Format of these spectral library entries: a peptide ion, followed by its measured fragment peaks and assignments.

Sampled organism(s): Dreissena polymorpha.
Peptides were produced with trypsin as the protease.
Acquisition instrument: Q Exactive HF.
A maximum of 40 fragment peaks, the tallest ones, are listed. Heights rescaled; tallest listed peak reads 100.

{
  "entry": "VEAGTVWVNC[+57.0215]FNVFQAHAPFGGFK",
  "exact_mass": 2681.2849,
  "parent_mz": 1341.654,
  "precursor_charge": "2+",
  "mz_values": [229.118, 286.154, 311.170, 323.134, 329.184, 341.145, 408.225, 422.202, 440.214, 458.224, 539.285, 555.287, 557.291, 596.312, 626.298, 652.346, 723.385, 725.362, 743.376, 842.440, 860.446, 931.479, 1042.510, 1059.534, 1063.500, 1118.492, 1189.520, 1206.606, 1288.592, 1305.684, 1419.702, 1474.674, 1566.781, 1688.893, 1726.815, 1823.859, 1840.863, 1939.942, 2108.968, 2126.021],
  "intensity_values": [17, 14, 15, 15, 10, 15, 23, 13, 49, 16, 29, 12, 13, 9, 12, 100, 61, 23, 20, 15, 43, 38, 13, 17, 11, 12, 27, 51, 15, 17, 26, 19, 13, 18, 21, 17, 58, 35, 9, 39],
  "label": ["b2", "internal-VW", "", "", "internal-AGTV", "", "y4", "", "b5-H2O", "b5", "b6-H2O", "y5", "b6", "", "", "y6", "y7", "b7-H2O", "b7", "b8", "y8", "y9", "y10-NH3", "y10", "y18++", "", "", "y11", "", "y12", "y13", "", "y14", "", "y15", "y16-NH3", "y16", "y17", "y18-NH3", "y18"]
}
Probability correct: 99%